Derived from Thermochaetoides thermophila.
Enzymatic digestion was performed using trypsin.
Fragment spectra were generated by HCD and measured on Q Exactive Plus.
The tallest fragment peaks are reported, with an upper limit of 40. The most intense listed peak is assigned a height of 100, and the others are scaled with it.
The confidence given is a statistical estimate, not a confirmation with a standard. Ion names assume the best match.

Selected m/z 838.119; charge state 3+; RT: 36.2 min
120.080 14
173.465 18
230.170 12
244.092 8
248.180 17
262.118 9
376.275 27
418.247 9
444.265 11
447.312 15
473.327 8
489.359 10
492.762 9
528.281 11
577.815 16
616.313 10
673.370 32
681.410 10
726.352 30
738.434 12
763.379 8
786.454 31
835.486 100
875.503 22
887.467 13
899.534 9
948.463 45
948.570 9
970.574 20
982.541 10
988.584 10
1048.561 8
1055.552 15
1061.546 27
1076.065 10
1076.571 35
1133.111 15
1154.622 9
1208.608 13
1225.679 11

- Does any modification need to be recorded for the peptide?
  Yes, it bears a TMT 6/10/11-plex tag on the N-terminus, deamidation on N2 and a TMT 6/10/11-plex tag on K19.

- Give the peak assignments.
  376.275 is y1 +K[+229.1629]; 447.312 is y2 +A; 681.410 is y4 +SF; 738.434 is y5 +G; 835.486 is y6 +P; 418.247 is y6^2+; 948.570 is y7 +L; 444.265 is b2 +[+229.1629]-VN[+0.9840]; 616.313 is b4 +GD; 763.379 is b5 +F; 948.463 is b7 +GQ; 1061.546 is b8 +I; 1208.608 is b9 +F; 244.092 is int(NE); 262.118 is int(FN); 120.080 is F immonium; 230.170 is whole tag

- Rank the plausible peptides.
  [+229.1629]-VN[+0.9840]GDFGQIFNELLPGSFAK[+229.1629] [firm, 98%]

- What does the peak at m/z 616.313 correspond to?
  That peak, m/z 616.313, is b4: the first 4 residues (VNGD), charge 1+.

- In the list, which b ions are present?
  b2, b4, b5, b7, b8 and b9.